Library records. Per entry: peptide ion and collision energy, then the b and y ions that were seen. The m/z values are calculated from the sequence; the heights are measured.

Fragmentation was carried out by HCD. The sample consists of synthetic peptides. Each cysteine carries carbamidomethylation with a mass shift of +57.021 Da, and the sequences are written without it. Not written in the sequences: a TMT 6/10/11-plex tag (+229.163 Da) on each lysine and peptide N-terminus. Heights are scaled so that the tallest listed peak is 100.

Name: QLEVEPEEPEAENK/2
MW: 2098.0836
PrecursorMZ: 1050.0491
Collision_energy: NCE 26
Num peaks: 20
358.229 18 b1
376.276 9 y1
471.313 14 b2
490.319 15 y2
600.355 34 b3
619.361 3 y3
690.398 13 y4
699.424 34 b4
828.466 100 b5
916.494 46 y6
1045.536 13 y7
1054.562 10 b7
1183.604 27 b8
1271.632 84 y9
1400.674 24 y10
1409.700 6 b10
1499.743 12 y11
1609.779 3 b12
1628.785 9 y12
1741.869 7 y13

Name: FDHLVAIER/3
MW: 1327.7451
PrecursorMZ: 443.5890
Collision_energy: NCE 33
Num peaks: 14
175.119 24 y1
304.162 4 y2
315.166 54 b3++
371.708 10 b4++
377.239 5 b1
417.246 11 y3
421.242 3 b5++
456.761 3 b6++
488.283 67 y4
492.266 100 b2
587.351 80 y5
629.324 73 b3
700.435 16 y6
742.409 3 b4

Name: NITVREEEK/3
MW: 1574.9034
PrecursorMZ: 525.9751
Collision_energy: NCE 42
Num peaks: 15
344.213 94 b1
376.276 86 y1
407.261 29 b5++
457.297 75 b2
460.256 11 y5++
505.318 75 y2
509.790 9 y6++
536.303 27 b7++
558.345 100 b3
560.314 14 y7++
600.825 27 b8++
616.856 27 y8++
634.361 68 y3
657.413 29 b4
763.404 56 y4

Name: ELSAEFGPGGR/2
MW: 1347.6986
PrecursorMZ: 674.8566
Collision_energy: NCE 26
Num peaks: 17
175.119 20 y1
359.213 64 b1
386.215 11 y4
443.236 12 y5
472.297 33 b2
559.329 16 b3
590.305 82 y6
630.366 19 b4
719.347 10 y7
759.409 100 b5
790.384 17 y8
877.416 42 y9
906.477 41 b6
963.498 53 b7
990.500 57 y10
1117.573 6 b9
1174.594 17 b10

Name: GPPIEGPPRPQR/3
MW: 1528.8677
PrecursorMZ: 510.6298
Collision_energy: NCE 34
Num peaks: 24
175.119 38 y1
287.192 66 b1
303.178 2 y2
327.196 2 y5++
375.722 10 y6++
384.244 47 b2
400.230 27 y3
404.233 100 y7++
468.754 3 y8++
481.297 2 b3
525.296 2 y9++
565.830 4 b9++
573.823 14 y10++
594.381 36 b4
622.349 22 y11++
653.384 4 y5
678.385 12 b11++
723.424 33 b5
750.437 3 y6
780.445 23 b6
807.458 11 y7
936.501 4 y8
1049.585 2 y9
1146.638 5 y10

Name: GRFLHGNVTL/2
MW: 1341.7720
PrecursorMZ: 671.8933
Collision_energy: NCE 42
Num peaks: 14
132.102 4 y1
233.150 10 y2
287.192 2 b1
420.756 18 b5++
443.293 8 b2
449.266 29 b6++
506.288 100 b7++
555.822 7 b8++
590.361 5 b3
606.346 2 b9++
640.341 3 y6
703.445 5 b4
897.526 2 b6
1011.569 6 b7

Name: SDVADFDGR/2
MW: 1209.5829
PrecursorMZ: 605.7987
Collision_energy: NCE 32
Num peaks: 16
175.119 6 y1
232.140 100 y2
317.202 4 b1
347.167 1 y3
432.229 23 b2
494.236 33 y4
531.298 9 b3
602.335 9 b4
609.263 2 y5
680.300 3 y6
717.362 52 b5
779.368 14 y7
864.430 5 b6
894.395 3 y8
979.457 56 b7
1036.479 4 b8